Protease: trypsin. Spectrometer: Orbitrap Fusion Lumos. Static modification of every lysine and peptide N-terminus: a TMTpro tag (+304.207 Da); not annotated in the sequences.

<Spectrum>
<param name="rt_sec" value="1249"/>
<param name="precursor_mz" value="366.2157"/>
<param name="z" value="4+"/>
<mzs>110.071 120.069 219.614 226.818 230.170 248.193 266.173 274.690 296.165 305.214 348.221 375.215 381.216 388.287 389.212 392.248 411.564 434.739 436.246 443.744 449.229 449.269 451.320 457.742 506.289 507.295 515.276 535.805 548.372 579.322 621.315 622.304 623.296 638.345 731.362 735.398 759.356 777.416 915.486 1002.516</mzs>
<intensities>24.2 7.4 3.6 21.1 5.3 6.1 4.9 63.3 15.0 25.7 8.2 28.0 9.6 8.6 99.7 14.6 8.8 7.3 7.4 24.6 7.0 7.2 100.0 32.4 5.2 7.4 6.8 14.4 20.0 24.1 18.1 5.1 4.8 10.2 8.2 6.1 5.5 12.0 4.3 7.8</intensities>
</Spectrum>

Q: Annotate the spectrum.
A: {"110.071": "Imm-H", "274.690": "y2++", "305.214": "whole tag", "389.212": "b5++", "392.248": "b1", "449.229": "b6-NH3++", "449.269": "b2", "451.320": "y1", "457.742": "b6++", "506.289": "b3", "507.295": "y6++", "535.805": "y7++", "548.372": "y2", "621.315": "b4", "777.416": "b5"}

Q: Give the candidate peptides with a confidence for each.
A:
#1 SGGDRHPK (99%)

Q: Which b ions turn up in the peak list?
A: b1, b2, b3, b4, b5 and b6.

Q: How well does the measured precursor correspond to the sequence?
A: Theoretical m/z = 366.2159, thus error = -0.6 ppm.

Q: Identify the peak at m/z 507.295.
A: m/z: 507.295 | Ion: y6++ | Description: the last 6 residues (GDRHPK), charge 2+